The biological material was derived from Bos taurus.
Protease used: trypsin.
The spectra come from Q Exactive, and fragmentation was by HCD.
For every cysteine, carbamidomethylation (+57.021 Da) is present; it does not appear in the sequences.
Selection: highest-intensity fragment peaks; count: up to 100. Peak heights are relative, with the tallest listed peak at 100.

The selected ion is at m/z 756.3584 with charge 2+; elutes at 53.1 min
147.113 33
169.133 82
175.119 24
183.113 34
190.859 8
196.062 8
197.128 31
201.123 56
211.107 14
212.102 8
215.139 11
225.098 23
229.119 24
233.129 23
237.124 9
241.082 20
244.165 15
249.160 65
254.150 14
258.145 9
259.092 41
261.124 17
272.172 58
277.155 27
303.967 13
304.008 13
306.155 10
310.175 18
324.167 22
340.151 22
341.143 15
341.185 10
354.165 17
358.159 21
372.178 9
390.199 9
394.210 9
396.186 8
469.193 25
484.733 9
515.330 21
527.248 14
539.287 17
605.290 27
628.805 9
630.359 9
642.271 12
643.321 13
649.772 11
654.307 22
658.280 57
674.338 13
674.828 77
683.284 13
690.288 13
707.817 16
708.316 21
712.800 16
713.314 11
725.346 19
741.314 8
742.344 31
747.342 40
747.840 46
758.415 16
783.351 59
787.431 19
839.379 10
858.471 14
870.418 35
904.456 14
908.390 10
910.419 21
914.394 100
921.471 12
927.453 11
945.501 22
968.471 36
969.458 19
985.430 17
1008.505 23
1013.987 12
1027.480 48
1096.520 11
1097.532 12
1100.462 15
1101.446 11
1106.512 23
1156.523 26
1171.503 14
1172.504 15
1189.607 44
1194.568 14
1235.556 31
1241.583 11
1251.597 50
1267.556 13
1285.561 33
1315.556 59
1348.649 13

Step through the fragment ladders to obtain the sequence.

The neutral mass calculated from the precursor m/z 756.3584 and charge 2+ is 1510.702 Da.

For the y series, read from the C-terminus and start from water plus a proton (19.018):
y1 175.119: +156.101 = R
y? 515.330: +340.211 = a stretch of undetermined residues
y? 630.359: +115.029 = D
y? 758.415: +128.056 = Q
y? 921.471: +163.056 = Y
y? 1008.505: +87.034 = S
y? 1194.568: +186.063 = perhaps W, or A + D, or E + G (order unknown)
y? 1251.597: +57.029 = G
y? 1348.649: +97.052 = P
From the last y ion up to MH+: 163.06 = Y

Putting the steps together: YPG<186.063>SYQD<340.211>R. This is not a full sequence.

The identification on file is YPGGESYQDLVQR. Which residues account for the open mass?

186.063 Da is GE, whose residues add up to 186.064.
340.211 Da is LVQ, whose residues add up to 340.211.
Calculated mass 1510.705 Da; observed 1510.702 Da.

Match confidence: 99%
Ion assignments: y1 = 175.12 | y4 = 515.33 | y5 = 630.36 | y6 = 758.42 | y7 = 921.47 | y8 = 1008.51 | y10 = 1194.57 | y11 = 1251.60 | y12 = 1348.65 | y12²⁺ = 674.83 | b2 = 261.12 | y7-NH3 = 904.46 | a2 = 233.13 | parent-NH3²⁺ = 747.84
Likely co-fragmented peptide: EVEELMEDTQYK (2+), giving y1 = 147.11 | b2 = 229.12 | y2 = 310.18 | b3 = 358.16 | y5 = 654.31 | y6 = 783.35 | y7 = 914.39 | y8 = 1027.48 | y9 = 1156.52 | y10 = 1285.56